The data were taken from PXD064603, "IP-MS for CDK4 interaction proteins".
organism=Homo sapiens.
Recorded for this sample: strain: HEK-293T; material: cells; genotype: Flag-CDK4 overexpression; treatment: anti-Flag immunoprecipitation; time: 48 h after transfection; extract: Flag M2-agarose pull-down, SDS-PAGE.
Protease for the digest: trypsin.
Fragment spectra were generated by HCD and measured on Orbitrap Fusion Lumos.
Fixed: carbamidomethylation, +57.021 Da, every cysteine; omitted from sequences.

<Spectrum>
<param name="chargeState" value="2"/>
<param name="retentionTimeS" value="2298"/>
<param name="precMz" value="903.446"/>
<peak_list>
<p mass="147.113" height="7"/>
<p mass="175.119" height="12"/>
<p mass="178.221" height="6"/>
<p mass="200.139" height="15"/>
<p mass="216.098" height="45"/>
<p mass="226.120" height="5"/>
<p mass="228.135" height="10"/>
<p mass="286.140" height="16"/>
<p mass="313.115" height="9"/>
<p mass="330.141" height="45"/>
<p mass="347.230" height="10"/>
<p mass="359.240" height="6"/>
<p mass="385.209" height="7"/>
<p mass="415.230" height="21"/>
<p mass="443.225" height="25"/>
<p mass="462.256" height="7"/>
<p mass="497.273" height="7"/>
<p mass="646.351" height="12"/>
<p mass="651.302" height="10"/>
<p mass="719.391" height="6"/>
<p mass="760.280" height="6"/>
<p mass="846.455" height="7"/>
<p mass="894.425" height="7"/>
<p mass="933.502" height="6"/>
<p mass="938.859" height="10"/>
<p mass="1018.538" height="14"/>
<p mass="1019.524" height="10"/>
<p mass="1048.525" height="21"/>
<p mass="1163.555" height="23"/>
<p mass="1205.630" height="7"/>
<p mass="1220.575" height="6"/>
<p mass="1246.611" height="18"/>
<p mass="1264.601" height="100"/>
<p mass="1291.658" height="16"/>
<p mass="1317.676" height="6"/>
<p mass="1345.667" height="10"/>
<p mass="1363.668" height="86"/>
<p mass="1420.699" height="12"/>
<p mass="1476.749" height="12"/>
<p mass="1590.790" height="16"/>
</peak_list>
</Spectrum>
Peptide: SQNIVTDS[Formyl]SSLSAEAIR, 85%
Modified residues: formylation on S8
Chemical formula: C73H124N22O31
Monoisotopic mass: 1804.8803 Da
Intensity explained: 71%
Backbone bonds with an ion: 10 of 16
From protein: Spectrin beta chain, non-erythrocytic 1 (SPTBN1, Q01082)
Location: 1548-1564
Taxon: Homo sapiens
Measured neutral mass: 1804.877 Da
Peak assignments:
175.12	y1
200.14	internal-NI-CO
216.10	b2
228.14	internal-NI
313.12	b3-NH3
330.14	b3
359.24	y3
385.21	internal-AEAI
415.23	a4
443.23	b4
646.35	y6
933.50	y9
1048.53	y10
1163.56	y11
1264.60	y12
1345.67	y13-H2O
1363.67	y13
1476.75	y14
1590.79	y15